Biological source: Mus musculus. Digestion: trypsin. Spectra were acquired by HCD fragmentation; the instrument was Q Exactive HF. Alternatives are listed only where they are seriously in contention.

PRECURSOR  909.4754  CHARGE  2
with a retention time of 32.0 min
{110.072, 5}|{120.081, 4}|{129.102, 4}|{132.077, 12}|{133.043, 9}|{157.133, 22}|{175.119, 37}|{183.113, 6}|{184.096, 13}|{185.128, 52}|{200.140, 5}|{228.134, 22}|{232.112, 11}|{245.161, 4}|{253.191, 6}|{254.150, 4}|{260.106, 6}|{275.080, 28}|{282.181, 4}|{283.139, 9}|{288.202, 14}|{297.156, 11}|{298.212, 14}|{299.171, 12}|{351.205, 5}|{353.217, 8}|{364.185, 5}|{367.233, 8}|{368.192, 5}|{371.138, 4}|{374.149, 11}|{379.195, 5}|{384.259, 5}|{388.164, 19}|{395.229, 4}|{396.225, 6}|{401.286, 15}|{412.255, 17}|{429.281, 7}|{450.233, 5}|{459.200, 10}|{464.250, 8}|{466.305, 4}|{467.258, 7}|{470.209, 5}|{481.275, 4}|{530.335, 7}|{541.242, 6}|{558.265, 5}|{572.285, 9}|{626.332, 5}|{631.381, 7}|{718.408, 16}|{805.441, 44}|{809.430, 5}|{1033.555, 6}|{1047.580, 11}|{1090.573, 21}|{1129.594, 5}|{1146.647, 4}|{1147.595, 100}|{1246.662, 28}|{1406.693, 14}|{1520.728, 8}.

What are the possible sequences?
LALNC(cam)VGGK(succ)SSTELLR
ID confidence: 99%

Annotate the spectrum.
imm C(cam) 133.04; a2+ 157.13; y1+ 175.12; b2+ 185.13; internal-LN-CO 200.14; internal-LN 228.13; internal-C(cam)V-CO 232.11; internal-C(cam)V 260.11; internal-NC(cam) 275.08; y2+ 288.20; b3+ 298.21; internal-ALN 299.17; internal-NC(cam)V 374.15; y3-NH3+ 384.26; internal-LNC(cam) 388.16; b4-NH3+ 395.23; y3+ 401.29; b4+ 412.26; internal-ALNC(cam) 459.20; b5+ 572.29; y5+ 631.38; y6+ 718.41; y7+ 805.44; y8+ 1033.56; y9+ 1090.57; y10+ 1147.60; y11+ 1246.66; y12+ 1406.69; y13+ 1520.73

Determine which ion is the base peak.
The ion y10+ gives the peak at m/z 1147.595; it corresponds to the last 10 residues (GGKSSTELLR), charge 1+.

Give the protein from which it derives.
Enoyl-[acyl-carrier-protein] reductase, mitochondrial (Mecr, Q9DCS3), residues 259 to 274.

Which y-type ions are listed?
y1, y2, y3, y5, y6, y7, y8, y9, y10, y11, y12 and y13.

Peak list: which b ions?
b2, b3, b4 and b5.